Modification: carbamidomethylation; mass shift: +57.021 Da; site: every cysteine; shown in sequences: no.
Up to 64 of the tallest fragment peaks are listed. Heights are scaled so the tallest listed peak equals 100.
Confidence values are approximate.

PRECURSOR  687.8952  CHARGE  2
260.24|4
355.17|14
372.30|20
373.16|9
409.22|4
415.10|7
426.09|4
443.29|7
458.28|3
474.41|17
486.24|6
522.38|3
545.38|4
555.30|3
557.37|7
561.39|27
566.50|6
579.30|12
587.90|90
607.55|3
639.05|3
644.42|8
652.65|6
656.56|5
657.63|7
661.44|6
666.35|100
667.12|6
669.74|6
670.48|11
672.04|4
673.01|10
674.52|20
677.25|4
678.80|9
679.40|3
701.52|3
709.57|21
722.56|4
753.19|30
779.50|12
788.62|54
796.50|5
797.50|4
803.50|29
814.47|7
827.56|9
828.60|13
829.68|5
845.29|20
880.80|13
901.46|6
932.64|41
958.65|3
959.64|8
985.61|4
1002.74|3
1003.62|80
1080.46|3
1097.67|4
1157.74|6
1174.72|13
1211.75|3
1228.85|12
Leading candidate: none found
Precursor neutral mass: 1373.776 Da

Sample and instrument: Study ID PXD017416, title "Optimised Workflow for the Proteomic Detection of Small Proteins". The sample derives from Bacillus subtilis subsp. subtilis str. 168. Experimental condition: strain: 168 trp+; material: cells; extract: Lys-C digest; method: LTQ Orbitrap Elite, CID. Method used for fragmentation: CID. Low-resolution MS/MS; allow 0.5 m/z on fragment masses.